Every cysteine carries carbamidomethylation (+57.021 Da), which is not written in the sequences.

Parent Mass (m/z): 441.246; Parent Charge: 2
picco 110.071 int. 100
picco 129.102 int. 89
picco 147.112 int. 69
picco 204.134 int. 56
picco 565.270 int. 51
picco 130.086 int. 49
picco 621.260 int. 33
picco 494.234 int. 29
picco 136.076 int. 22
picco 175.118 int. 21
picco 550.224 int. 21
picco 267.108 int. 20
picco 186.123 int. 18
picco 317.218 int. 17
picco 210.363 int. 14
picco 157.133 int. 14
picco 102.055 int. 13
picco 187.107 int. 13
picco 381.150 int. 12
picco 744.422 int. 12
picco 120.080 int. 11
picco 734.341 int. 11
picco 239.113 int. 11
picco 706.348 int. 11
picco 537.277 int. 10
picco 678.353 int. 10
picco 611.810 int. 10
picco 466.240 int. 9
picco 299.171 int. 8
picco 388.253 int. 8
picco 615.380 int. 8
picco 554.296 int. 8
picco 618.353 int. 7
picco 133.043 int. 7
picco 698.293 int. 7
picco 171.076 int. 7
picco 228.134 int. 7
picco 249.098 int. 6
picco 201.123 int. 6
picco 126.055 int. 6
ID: HENLALGK
ID confidence: 0.99
Mods: none; Calculated monoisotopic mass: 880.4767 Da; Matched intensity: 74%; Backbone bonds with an ion: 7 of 7; Measured neutral mass: 880.477 Da; Order not fixed by the main ion series: none
Explained peaks:
mz,ion
102.055,E immonium
110.071,H immonium
129.102,y1-H2O
130.086,y1-NH3
147.112,y1
186.123,y2-H2O
187.107,y2-NH3
204.134,y2
228.134,internal NL
239.113,a2
249.098,b2-H2O
267.108,b2
299.171,internal NLA
317.218,y3
381.150,b3
388.253,y4
466.240,a4
494.234,b4
537.277,a5
565.270,b5
615.380,y6
678.353,b6
744.422,y7

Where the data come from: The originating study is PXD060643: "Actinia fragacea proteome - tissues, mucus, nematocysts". The sample originates from Actinia fragacea. The sample: material: nematocysts; extract: SDT buffer protein extract, trypsin digest. Digestion: trypsin. Instrument | Q Exactive HF.